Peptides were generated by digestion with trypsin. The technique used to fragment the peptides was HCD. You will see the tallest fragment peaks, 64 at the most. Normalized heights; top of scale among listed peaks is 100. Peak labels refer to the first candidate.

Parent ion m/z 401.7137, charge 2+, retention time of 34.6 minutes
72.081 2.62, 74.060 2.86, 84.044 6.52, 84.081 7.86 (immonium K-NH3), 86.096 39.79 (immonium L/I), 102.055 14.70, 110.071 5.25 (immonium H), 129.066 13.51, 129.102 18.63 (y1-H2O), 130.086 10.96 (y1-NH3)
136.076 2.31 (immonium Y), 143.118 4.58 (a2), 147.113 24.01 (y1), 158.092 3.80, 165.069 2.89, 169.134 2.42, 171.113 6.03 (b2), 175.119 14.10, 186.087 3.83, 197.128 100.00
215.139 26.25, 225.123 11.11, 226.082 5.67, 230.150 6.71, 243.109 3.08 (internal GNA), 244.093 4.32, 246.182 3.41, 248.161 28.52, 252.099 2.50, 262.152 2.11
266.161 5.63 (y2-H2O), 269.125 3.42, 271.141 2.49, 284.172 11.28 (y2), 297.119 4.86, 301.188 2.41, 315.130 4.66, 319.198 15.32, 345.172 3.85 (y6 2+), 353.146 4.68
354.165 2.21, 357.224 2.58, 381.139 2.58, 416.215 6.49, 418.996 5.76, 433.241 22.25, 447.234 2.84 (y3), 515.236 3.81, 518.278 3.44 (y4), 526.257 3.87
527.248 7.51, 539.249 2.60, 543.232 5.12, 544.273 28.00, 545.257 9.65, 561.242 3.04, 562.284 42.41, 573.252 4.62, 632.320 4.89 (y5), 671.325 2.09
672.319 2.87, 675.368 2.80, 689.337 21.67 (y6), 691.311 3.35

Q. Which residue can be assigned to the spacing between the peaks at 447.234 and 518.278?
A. Gap 71.044: alanine (A), residue mass 71.037.

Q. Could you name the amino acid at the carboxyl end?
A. Lysine [K].

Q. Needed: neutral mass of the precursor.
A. 801.413 Da, obtained as 2 × (m/z − 1.00728).

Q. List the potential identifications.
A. IGNAYHK 99%

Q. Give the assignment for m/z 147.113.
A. The annotation at m/z 147.113 is y1, which stands for the last residue (K), charge 1+.

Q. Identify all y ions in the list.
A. y1, y2, y3, y4, y5 and y6.

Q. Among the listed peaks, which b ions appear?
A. b2.